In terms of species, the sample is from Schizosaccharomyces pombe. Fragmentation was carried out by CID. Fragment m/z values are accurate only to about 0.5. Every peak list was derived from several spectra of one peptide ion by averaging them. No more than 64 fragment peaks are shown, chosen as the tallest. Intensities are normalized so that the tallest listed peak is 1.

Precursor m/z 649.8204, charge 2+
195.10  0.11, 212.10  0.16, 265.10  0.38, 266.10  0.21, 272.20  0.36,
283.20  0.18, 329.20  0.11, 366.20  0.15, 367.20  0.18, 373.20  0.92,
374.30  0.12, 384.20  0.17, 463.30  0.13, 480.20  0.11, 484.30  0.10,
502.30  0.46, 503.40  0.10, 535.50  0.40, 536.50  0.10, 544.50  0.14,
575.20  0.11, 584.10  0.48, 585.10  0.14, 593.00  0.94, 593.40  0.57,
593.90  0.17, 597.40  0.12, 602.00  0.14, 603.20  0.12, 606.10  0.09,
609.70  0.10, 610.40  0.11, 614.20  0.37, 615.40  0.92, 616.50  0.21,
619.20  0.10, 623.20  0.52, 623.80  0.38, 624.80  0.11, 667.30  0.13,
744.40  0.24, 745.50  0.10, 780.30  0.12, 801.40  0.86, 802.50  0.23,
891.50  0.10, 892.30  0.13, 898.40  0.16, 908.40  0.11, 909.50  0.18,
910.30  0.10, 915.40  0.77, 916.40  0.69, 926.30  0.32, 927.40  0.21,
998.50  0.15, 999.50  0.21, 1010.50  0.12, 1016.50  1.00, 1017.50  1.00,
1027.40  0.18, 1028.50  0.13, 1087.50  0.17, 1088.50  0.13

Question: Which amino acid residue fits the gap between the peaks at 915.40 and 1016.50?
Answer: The step is 101.10; threonine (T) has residue mass 101.05 and matches it.

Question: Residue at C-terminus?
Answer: Arginine (R).

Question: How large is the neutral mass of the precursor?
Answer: By the relation M = (m/z − 1.00728) × 2, M is 1297.626 Da.

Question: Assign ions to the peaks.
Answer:
y2 +PR 272.20
y3 +T 373.20
y4 +E 502.30
y5 +L 615.40
y6 +E 744.40
y7 +G 801.40
y8 +N 915.40
y9 +T 1016.50
y10 +A 1087.50
y10²⁺ 544.50
y11²⁺ +P 593.00
b2 +NP 212.10
b3 +A 283.20
b4 +T 384.20
b9 926.30
b10 +T 1027.40
y9-H2O 998.50
b2-NH3 195.10
b3-H2O 265.10
b4-H2O 366.20
b4-NH3 367.20
b5-H2O 480.20
b7-NH3 667.30
b8-NH3 780.30
b9-H2O 908.40
b10-NH3 1010.50
y8-NH3 or a9 898.40
y9-NH3 or a10 999.50
y3 M+1 374.30
y4 M+1 503.40
y5 M+1 616.50
y6 M+1 745.50
y7 M+1 802.50
b9 M+1 927.40
b10 M+1 1028.50
y10 M+1 1088.50

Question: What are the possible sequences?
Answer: NPATNGELETPR [99%]